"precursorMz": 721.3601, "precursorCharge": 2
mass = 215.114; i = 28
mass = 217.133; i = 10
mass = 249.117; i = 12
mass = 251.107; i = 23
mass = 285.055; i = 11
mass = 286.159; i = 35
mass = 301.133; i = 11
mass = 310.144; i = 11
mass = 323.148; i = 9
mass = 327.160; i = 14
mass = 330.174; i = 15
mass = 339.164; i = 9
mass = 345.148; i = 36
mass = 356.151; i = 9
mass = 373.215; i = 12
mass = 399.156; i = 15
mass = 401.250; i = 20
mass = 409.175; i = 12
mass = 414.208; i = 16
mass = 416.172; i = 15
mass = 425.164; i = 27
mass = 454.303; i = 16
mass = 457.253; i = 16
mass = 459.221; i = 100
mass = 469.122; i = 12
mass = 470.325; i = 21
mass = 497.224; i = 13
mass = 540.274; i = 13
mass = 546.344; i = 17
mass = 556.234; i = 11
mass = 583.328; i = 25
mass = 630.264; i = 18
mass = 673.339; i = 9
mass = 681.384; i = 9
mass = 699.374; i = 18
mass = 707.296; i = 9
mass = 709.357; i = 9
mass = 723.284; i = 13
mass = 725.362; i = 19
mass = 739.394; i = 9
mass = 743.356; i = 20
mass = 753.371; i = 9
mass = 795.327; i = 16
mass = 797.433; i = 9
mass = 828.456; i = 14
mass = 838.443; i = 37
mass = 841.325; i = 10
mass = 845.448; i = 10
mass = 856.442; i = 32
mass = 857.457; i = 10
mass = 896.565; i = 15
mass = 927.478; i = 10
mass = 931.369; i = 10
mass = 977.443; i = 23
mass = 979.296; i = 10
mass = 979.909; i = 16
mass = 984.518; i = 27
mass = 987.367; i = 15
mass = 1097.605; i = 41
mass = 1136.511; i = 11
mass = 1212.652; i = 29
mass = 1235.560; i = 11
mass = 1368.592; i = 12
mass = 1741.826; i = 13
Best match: DVAQTDLLQIDPN [99%]
Calculated mass: 1440.7096 Da
Mass error: -2.8 ppm
Share of listed intensity explained: 35%
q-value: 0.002
Source protein: Amino acid transporter heavy chain SLC3A2 (SLC3A2, P08195)
Protein's organism: Homo sapiens
Measured neutral mass: 1440.706 Da
Peak labels: y3 (345.15); y6 (699.37); y8 (927.48); b2 (215.11); b4 (414.21); b6 (630.26); b7 (743.36); b8 (856.44); b9 (984.52); b10 (1097.61); b11 (1212.65); y6-H2O (681.38); b5-H2O (497.22); b7-H2O (725.36); b8-H2O (838.44); a8 (828.46); internal TDL (330.17); b8 iso1 (857.46)

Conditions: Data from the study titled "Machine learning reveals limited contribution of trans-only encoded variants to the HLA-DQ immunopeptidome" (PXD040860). Source organism: Homo sapiens. Sample conditions: run type: fraction series; strain: IHW09093; material: HLA-homozygous B lymphoblastoid cells; medium: RPMI with 15% fetal bovine serum and sodium pyruvate; extract: HLA-DQ-bound peptides (SPVL3 antibody affinity eluate); fraction: RP-HPLC fraction 22. Protease: none. The instrument was TripleTOF 5600.